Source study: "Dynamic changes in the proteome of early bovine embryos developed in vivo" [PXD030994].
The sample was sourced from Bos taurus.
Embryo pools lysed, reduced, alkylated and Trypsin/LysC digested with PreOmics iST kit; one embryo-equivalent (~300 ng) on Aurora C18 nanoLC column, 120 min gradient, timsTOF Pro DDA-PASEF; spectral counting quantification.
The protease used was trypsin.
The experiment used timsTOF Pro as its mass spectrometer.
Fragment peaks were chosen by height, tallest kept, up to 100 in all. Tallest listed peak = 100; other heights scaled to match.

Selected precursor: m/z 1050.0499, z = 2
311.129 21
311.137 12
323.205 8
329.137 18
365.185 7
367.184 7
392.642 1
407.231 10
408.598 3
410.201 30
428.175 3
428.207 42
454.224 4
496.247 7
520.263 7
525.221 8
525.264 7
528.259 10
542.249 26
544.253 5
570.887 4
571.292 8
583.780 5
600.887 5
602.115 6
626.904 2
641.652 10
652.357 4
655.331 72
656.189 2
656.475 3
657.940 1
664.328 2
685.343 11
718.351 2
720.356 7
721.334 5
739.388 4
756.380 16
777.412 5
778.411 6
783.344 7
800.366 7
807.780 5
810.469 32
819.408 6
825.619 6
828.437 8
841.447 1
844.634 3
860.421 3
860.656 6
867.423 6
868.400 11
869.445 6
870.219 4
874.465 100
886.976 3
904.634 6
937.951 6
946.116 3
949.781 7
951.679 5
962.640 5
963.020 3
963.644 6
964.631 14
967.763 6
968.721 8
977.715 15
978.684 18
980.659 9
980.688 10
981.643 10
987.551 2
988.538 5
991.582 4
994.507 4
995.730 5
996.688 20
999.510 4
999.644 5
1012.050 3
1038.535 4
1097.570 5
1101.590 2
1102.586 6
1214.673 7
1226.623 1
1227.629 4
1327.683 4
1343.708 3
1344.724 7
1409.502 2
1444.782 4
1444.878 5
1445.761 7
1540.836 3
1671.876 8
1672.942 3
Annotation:
* 407.231 = y3 +M(+15.99)LK
* 777.412 = y6 +QLE
* 874.465 = y7 +P
* 987.551 = y8 +L
* 1101.590 = y9 +N
* 1214.673 = y10 +L
* 1343.708 = y11 +E
* 1444.782 = y12 +T
* 1671.876 = y14 +NI
* 428.207 = b4
* 542.249 = b5 +N
* 655.331 = b6 +I
* 756.380 = b7 +T
* 810.469 = y7-64
* 1540.836 = y13-17
* 311.137 = b3-18
* 410.201 = b4-18
* 525.221 = b5-17
* 867.423 = b8-18
* 868.400 = b8-17
Candidate: (+42.01)-AQSVNITELNLPQLEM(+15.99)LK
Estimated confidence: secure
Alternatives: n/a
Mods: acetylation on the N-terminus and oxidation on M16
Chemical formula: C91H155N23O31S
Monoisotopic mass: 2098.0980 Da
Cleavages seen: 10 of 17
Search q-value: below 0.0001
From protein: Prefoldin subunit 5 (PFDN5, Q8HYI9)
Residues whose order the peaks leave open: A1-V4, Q13-E15, M16-K18